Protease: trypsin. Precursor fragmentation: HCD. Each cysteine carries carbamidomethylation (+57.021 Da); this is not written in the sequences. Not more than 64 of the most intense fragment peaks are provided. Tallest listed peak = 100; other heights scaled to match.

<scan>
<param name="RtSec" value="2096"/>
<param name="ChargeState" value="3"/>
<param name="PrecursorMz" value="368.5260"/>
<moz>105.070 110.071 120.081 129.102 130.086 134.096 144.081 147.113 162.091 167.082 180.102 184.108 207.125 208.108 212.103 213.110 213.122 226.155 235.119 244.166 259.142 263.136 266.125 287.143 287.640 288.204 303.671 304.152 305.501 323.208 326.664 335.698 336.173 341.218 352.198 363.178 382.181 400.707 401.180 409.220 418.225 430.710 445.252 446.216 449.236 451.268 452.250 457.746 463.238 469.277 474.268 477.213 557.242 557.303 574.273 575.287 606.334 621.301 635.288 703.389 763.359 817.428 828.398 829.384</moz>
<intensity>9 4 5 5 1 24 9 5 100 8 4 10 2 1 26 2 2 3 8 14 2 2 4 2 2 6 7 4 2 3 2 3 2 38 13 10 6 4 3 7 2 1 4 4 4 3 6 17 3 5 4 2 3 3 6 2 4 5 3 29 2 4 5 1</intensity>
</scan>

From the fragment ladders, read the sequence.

The 3+ precursor at m/z 368.5260 corresponds to a neutral mass of 1102.556 Da.

Beginning at water plus a proton (19.018), read the y ions from the C-terminus:
y1 147.113: +128.095 = K
y2 244.166: +97.053 = P
y3 341.218: +97.052 = P
y4 469.277: +128.059 = Q
y5 606.334: +137.057 = H
y6 703.389: +97.055 = P
y7 817.428: +114.039 = N
Step from the final y ion to the whole peptide (MH+): 286.14 = a gap of unknown composition

Series: b; read from: N-terminus; start: a proton (1.007):
b(n) 287.143: +286.136 = a gap of unknown composition
b(n) 401.180: +114.037 = N
b(n) 635.288: +234.108 = a gap that could be A + Y, or F + S, or H + P
b(n) 763.359: +128.071 = Q
Interval from the last b ion to the full peptide (MH+ less H2O): 322.19 = a gap of unknown composition

Partial sequence: (286.136 Da)NPHQPPK.

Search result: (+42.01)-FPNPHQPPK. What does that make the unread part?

Gap 286.136 -> (+42.01)-FP (286.132)
Peptide mass: 1102.556 Da (calculated).

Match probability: 0.99
Marked peaks: y1 147.113; y2 244.166; y3 341.218; y4 469.277; y5 606.334; y5²⁺ 303.671; y6 703.389; y6²⁺ 352.198; y7 817.428; y7²⁺ 409.220; y8²⁺ 457.746; y8³⁺ 305.501; b2 287.143; b3 401.180; b5 635.288; b6 763.359; b6²⁺ 382.181; b7²⁺ 430.710; y1-H2O 129.102; y1-NH3 130.086; y2-H2O 226.155; y3-H2O 323.208; y4-H2O 451.268; y4-NH3 452.250; y7-NH3²⁺ 400.707; y8-NH3²⁺ 449.236; a1 162.091; a2 259.142; internal PN-CO 184.108; internal PH-CO 207.125; internal PN 212.103; internal PH 235.119; internal HQ 266.125; internal PHQ 363.178; internal PNPH 446.216; internal PNPHQ 574.273; imm(H) 110.071; imm(F) 120.081